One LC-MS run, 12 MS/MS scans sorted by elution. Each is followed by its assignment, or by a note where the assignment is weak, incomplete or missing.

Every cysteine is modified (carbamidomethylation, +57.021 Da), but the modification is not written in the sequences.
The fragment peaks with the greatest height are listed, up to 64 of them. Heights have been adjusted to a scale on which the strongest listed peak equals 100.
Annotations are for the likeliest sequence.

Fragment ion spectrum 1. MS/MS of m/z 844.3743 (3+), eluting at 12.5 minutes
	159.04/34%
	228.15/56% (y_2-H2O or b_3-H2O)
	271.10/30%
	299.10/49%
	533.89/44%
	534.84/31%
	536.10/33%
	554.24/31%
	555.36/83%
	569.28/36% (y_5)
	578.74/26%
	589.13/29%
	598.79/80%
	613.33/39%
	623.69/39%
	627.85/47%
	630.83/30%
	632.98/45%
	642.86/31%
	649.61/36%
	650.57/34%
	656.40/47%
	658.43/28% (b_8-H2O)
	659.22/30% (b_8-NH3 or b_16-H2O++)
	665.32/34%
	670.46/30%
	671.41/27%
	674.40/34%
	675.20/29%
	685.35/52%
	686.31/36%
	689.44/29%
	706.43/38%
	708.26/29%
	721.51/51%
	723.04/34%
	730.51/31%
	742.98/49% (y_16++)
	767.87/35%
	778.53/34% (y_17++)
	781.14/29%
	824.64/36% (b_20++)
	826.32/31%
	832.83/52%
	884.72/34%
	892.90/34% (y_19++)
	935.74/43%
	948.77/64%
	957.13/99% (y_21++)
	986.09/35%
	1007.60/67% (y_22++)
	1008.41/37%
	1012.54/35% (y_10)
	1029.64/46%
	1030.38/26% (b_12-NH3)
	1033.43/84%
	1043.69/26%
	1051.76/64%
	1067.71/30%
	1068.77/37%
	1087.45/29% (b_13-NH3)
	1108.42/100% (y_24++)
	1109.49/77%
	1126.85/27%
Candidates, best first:
1) SGTANSTGANDAGSGSSPGASGK(carb)GHEAR (very low, 35%)
Observed mass: 2530.101 Da

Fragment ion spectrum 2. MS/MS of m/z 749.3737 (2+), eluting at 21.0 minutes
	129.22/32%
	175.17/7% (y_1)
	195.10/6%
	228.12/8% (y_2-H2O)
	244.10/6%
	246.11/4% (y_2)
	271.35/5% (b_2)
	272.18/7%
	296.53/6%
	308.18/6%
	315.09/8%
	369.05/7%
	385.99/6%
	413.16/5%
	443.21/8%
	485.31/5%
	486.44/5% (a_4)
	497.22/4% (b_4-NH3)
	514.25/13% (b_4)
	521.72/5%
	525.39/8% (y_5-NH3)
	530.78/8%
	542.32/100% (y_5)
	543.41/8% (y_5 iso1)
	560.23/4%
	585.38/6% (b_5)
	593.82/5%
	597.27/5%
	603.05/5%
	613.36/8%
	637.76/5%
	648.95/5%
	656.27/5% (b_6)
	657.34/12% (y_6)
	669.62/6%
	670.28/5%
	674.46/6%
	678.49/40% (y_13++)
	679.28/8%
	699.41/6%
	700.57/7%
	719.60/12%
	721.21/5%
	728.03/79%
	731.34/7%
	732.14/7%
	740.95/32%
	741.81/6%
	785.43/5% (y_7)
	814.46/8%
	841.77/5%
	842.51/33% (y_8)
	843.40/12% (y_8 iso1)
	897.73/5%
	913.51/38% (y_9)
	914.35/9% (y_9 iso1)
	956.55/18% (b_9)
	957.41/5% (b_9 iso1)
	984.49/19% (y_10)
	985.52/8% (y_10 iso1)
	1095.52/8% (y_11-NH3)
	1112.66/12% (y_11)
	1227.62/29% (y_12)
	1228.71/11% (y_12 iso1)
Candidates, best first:
1) (carb)-VKDQAAGQDPQAAR (fairly high, 90%)
Calculated monoisotopic mass: 1496.7332 Da
Observed mass: 1496.733 Da

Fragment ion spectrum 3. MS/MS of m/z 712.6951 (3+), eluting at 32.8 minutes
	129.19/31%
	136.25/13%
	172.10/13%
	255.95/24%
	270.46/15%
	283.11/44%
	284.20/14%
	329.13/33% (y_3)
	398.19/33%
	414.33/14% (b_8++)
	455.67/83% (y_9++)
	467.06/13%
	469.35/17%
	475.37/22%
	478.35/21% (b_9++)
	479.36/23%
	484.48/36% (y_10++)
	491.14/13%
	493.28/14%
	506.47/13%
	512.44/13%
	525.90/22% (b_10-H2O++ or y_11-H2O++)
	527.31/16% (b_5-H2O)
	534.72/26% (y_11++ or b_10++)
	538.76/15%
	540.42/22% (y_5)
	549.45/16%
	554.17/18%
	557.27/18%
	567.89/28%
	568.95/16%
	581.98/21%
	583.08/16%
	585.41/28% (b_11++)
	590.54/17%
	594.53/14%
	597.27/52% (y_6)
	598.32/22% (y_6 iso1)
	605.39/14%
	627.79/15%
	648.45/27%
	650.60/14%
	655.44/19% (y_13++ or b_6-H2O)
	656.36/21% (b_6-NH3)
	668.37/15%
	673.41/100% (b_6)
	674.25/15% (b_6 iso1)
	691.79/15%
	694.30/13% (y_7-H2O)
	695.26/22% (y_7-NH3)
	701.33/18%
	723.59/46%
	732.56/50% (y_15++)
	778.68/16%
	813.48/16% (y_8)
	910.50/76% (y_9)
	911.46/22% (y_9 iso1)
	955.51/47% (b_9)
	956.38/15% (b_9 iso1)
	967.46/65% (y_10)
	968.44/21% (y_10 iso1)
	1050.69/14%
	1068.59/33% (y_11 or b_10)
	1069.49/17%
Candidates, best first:
1) KVTDTQPGQLTGPTN(deam)GPNGPR (fairly high, 95%)
Calculated monoisotopic mass: 2135.0607 Da
Observed mass: 2135.063 Da

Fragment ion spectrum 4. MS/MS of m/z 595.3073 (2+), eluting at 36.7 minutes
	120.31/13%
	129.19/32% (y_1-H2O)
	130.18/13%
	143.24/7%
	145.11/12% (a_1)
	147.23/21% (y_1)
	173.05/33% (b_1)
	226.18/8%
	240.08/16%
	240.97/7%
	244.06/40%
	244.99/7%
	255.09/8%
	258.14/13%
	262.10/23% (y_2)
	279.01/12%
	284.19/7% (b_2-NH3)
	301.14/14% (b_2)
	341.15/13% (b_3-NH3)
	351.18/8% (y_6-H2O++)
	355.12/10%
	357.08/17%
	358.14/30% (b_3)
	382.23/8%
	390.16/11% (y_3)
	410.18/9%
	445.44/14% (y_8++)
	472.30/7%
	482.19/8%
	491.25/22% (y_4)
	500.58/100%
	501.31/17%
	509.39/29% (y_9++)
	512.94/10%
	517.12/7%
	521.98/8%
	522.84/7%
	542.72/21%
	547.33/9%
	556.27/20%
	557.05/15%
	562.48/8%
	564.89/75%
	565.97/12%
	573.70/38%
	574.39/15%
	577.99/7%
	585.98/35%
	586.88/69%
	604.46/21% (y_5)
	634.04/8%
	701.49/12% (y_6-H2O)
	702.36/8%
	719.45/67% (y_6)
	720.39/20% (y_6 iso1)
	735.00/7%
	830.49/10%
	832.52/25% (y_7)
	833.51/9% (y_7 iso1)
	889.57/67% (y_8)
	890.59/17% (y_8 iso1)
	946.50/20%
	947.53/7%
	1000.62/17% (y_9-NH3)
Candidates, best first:
1) (carb)-EQGIDLTKDK (fairly high, 90%)
Calculated monoisotopic mass: 1188.5986 Da
Species: Methylorubrum extorquens
Observed mass: 1188.600 Da

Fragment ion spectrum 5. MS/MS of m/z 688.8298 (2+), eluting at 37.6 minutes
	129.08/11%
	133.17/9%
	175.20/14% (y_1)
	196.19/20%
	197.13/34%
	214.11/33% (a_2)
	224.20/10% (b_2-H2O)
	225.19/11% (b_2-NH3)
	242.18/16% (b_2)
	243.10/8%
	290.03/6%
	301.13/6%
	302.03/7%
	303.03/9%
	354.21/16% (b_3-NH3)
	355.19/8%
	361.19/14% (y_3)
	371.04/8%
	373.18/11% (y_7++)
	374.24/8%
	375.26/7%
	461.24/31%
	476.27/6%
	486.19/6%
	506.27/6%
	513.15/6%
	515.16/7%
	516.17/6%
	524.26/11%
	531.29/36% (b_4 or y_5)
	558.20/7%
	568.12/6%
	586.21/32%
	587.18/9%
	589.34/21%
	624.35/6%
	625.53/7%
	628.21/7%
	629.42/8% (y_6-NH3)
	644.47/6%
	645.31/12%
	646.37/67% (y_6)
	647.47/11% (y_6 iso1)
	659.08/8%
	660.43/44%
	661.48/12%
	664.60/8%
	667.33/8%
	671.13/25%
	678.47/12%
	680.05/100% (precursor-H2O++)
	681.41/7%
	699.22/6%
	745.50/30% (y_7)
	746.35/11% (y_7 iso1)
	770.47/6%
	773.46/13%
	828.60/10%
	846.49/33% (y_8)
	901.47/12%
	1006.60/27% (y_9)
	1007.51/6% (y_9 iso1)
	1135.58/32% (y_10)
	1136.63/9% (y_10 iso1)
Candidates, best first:
1) QIECTVN(deam)GIGER (high, 98%)
Calculated monoisotopic mass: 1375.6402 Da
Species: Methylorubrum extorquens
Observed mass: 1375.645 Da

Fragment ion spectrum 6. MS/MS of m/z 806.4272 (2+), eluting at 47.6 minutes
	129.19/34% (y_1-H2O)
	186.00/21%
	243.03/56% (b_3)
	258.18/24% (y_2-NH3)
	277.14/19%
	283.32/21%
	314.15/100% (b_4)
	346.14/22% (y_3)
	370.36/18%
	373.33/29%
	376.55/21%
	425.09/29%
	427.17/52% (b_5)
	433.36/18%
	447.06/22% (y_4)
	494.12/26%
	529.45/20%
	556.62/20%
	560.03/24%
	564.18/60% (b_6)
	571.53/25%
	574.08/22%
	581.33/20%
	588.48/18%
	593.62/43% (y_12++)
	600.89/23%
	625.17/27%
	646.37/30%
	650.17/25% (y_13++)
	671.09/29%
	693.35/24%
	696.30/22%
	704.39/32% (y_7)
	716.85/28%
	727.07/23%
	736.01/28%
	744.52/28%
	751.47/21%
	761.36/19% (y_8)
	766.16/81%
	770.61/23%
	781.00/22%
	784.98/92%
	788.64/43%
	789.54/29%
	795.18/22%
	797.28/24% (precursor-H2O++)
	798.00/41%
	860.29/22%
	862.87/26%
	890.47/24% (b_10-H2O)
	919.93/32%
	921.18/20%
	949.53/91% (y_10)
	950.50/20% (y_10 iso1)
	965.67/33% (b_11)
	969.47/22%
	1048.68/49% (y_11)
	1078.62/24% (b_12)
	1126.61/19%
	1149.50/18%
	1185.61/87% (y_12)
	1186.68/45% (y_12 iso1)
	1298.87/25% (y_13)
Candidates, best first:
1) (carb)-GAAAIHVSTGGLSTAQK (fairly high, 85%)
Calculated monoisotopic mass: 1610.8376 Da
Observed mass: 1610.840 Da

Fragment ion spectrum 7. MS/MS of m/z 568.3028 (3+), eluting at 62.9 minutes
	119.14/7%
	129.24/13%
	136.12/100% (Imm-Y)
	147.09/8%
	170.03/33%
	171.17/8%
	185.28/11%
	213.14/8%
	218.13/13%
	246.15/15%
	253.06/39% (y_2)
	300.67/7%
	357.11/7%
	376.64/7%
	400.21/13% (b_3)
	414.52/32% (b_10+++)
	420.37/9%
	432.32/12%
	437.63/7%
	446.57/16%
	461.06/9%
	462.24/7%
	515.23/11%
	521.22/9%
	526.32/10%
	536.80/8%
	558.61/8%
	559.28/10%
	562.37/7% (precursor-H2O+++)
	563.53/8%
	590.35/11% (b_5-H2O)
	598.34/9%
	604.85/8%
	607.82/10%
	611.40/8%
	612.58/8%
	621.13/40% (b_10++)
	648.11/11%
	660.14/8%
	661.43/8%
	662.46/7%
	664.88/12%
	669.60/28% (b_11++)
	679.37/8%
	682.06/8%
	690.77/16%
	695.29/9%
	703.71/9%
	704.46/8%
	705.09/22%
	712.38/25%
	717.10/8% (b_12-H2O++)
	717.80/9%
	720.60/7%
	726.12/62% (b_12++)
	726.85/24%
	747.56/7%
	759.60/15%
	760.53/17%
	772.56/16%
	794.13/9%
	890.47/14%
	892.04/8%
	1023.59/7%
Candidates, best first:
1) (carb)-EKVHALTDRFPIYA (medium, 80%)
Observed mass: 1701.887 Da

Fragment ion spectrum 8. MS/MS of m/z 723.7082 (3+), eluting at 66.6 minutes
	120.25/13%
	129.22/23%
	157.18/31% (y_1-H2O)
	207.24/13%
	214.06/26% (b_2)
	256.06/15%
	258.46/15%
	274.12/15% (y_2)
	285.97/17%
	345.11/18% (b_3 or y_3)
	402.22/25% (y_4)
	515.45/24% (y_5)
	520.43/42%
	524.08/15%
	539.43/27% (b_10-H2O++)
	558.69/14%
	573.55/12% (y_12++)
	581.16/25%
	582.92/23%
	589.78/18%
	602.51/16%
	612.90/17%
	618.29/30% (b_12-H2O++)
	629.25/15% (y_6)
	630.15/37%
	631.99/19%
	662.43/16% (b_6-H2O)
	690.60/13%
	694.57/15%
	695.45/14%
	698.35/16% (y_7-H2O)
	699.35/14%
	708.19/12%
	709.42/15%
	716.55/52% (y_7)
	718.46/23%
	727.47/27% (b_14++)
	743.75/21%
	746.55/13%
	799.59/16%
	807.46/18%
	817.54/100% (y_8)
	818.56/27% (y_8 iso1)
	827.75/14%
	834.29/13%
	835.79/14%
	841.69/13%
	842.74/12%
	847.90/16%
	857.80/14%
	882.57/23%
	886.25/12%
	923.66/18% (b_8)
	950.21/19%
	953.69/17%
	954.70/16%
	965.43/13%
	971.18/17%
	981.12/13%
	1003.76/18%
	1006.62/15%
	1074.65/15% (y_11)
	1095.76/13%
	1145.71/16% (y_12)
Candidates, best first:
1) (carb)-AVMVVHNETATGVTSNIGAVR (medium, 75%)
Observed mass: 2168.103 Da

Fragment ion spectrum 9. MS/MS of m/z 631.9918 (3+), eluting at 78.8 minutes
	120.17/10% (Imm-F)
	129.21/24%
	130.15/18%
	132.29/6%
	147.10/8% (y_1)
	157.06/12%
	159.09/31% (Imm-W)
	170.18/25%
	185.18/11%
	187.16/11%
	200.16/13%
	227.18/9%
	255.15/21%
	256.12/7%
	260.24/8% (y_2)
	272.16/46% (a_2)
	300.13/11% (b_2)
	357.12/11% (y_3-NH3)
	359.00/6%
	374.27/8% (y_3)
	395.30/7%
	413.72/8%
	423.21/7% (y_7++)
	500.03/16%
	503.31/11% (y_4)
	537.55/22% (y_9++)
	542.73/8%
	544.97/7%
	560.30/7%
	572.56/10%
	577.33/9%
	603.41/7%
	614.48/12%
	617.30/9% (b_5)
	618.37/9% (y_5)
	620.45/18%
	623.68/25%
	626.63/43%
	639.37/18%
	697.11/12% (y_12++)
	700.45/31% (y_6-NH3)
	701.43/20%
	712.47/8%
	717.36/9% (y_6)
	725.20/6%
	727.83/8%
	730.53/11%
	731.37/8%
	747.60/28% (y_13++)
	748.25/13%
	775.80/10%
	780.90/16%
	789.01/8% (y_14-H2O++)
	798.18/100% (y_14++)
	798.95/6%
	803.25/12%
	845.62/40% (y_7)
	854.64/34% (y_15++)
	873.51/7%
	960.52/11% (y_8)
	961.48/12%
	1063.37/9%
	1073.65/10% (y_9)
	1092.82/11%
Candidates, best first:
1) WLTTN(deam)GFLDKVDENLK (high, 98%)
Calculated monoisotopic mass: 1892.9520 Da
Species: Methylorubrum extorquens
Observed mass: 1892.954 Da

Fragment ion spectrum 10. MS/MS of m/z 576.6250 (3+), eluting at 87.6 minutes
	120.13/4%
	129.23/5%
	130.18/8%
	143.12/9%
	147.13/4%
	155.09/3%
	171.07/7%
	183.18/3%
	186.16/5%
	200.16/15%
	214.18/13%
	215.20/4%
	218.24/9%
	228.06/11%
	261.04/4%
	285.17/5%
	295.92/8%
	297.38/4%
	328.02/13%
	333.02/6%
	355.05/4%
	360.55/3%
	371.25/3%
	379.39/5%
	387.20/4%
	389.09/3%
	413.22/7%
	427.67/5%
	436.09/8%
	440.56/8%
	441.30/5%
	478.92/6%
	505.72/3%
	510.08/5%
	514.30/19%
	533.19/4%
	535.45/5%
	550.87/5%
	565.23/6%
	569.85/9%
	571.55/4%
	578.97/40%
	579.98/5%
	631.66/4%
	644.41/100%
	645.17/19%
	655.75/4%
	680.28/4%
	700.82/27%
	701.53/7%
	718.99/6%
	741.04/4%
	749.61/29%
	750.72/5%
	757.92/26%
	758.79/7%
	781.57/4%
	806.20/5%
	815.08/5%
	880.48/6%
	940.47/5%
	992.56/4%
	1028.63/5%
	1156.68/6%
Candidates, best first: unassigned
Observed mass: 1726.853 Da

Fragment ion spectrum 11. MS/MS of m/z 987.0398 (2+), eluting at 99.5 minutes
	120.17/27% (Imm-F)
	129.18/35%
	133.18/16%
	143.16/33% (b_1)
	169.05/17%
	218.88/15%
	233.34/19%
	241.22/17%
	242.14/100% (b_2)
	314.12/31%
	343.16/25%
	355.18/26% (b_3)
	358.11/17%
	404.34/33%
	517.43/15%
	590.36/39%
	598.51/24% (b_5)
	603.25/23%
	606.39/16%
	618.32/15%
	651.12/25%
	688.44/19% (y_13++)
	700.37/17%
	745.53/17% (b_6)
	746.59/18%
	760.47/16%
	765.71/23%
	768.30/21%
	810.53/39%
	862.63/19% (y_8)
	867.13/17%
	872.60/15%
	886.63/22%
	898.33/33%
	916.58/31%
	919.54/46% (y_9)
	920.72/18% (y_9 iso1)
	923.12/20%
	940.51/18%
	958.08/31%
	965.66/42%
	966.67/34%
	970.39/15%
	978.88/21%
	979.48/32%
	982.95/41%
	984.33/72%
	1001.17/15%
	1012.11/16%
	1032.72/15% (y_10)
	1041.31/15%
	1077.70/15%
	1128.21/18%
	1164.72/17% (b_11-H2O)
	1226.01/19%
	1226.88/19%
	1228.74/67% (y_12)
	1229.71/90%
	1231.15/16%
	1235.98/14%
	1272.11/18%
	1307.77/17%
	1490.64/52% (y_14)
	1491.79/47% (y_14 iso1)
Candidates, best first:
1) (carb)-VVLKDFPVLGAESLEASR (fairly high, 85%)
Calculated monoisotopic mass: 1972.0629 Da
Observed mass: 1972.065 Da

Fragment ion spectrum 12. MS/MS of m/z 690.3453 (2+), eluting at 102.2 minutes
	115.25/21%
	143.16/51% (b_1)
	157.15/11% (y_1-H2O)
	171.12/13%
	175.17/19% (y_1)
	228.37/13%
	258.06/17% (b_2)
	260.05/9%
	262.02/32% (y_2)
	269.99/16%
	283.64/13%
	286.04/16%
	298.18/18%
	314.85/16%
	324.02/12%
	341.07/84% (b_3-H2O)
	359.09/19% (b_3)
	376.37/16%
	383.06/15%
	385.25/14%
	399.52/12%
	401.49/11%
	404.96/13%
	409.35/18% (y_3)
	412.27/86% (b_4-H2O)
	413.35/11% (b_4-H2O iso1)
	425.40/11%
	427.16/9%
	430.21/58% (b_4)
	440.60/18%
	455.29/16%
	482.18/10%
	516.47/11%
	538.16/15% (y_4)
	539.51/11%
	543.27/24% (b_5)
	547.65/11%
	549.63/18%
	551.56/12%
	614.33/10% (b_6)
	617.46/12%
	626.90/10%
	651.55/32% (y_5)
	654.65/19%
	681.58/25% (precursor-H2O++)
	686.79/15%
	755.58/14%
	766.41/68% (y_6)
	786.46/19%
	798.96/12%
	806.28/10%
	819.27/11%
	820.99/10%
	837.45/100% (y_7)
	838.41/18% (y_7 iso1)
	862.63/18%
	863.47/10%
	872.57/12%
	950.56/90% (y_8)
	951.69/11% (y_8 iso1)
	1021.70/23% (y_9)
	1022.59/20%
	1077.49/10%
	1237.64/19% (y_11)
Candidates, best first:
1) (carb)-VDTALADLEFSR (fairly high, 90%)
Calculated monoisotopic mass: 1378.6729 Da
Species: Methylorubrum extorquens
Observed mass: 1378.676 Da

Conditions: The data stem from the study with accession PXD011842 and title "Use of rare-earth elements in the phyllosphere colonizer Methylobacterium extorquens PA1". Species of origin: Methylorubrum extorquens PA1. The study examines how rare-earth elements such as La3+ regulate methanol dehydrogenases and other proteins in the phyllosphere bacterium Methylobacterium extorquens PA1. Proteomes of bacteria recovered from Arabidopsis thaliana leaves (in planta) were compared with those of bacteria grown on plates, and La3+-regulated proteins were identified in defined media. Sample details: strain: PA1; material: bacterial cells. Cleavage enzyme: trypsin. Fragmentation by HCD; spectra measured on Orbitrap Fusion. Low-resolution MS/MS; allow 0.5 m/z on fragment masses.